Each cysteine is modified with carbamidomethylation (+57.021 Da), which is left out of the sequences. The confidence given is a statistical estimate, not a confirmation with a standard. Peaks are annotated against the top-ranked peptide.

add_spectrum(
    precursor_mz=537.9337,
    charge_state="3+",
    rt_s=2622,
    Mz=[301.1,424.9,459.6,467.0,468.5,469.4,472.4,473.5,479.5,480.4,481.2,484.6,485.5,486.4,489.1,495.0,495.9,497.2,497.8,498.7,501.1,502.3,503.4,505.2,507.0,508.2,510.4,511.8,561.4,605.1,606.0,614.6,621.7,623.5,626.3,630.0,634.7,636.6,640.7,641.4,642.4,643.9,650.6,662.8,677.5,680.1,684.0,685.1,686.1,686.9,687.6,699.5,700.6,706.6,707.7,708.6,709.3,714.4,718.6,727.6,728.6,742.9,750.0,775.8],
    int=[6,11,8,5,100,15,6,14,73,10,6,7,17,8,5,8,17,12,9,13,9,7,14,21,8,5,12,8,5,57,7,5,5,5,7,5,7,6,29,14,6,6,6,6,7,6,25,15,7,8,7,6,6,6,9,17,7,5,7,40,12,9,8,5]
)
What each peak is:
- 468.5: y(7)++
- 605.1: y(10)++
- 727.6: y(13)++
- 640.7: y(11)++
- 684.0: y(12)++
- 485.5: y(13)+++
Leading candidate: ASSSAGTDPHHLLYR (confidence 0.90)
Mods: none
Chemical formula: C69H106N22O23
Theoretical neutral mass: 1610.7801 Da
Mass error: -0.5 ppm
Matched intensity: 32%
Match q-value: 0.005
Source protein: Chondroitin sulfate proteoglycan 4 (CSPG4, F1MY84)
Organism: Bos taurus
Measured neutral mass: 1610.779 Da
Order not fixed by the main ion series: A1-S2, G6-D8, P9-R15

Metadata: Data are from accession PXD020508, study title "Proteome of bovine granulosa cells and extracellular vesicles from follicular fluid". Source organism: Bos taurus. Sample conditions: material: granulosa cells; setting: small antral follicles 3-6 mm; extract: SDS-PAGE 10 bands, in-gel trypsin digest. Peptides were generated by digestion with trypsin. Source instrument: LTQ Orbitrap Velos. Fragment tolerance: 0.5 m/z.